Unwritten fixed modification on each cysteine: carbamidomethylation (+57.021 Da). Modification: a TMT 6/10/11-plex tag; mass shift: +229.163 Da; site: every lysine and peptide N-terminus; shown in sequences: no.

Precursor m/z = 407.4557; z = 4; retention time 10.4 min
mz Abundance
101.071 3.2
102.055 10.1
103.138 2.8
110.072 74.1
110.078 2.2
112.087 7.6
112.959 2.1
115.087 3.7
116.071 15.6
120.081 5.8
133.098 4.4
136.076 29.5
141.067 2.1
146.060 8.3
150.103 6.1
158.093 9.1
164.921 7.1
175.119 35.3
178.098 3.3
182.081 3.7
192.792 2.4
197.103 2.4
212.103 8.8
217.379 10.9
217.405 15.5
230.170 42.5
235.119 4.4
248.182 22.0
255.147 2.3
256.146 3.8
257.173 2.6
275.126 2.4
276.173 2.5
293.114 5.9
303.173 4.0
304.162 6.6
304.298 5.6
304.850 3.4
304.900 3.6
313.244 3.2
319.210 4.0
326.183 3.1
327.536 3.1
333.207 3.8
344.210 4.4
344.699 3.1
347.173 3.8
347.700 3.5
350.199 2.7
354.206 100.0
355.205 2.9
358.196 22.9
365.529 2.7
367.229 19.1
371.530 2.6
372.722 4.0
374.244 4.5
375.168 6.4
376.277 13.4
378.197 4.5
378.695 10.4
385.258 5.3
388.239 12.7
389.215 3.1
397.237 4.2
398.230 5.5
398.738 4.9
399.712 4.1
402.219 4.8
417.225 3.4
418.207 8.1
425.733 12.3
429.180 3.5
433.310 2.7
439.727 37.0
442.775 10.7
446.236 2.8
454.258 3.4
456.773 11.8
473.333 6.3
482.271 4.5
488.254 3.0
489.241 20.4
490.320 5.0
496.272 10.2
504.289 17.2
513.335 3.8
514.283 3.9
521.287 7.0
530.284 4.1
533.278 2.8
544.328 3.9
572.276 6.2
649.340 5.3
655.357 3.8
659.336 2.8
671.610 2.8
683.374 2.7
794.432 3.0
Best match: HHPNYLM[Oxidation]ANER
Est. probability: 99%
Modifications: oxidation on M7
Molecular formula: C67[13C]4H108N21[15N]O20S
Precursor mass error: +0.1 ppm
Explained intensity: 42%
Cleavages seen: 9 of 10
Protein: RUN and FYVE domain containing 3 (Rufy3, A0A8I6AK59)
Residues: 109-119
What each peak is:
110.072,Imm-H
230.170,tag ion
439.727,b5^2
175.119,y1
136.076,Imm-Y
358.196,b4^2
489.241,y4
367.229,b1
504.289,b2
496.272,b6^2
102.055,Imm-E
158.093,y1-NH3
418.207,y3
112.087,Imm-R-NH3
304.162,y2
375.168,int. PNY
572.276,y5-CH4SO
488.254,int. PNYL

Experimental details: Species sampled: Rattus norvegicus. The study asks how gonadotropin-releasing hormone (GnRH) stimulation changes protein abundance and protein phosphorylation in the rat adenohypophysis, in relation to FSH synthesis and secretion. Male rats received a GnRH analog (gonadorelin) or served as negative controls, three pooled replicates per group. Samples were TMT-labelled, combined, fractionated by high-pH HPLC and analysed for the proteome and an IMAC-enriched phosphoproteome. Proteins were subjected to digestion with trypsin. Spectra were recorded on Q Exactive HF using HCD fragmentation.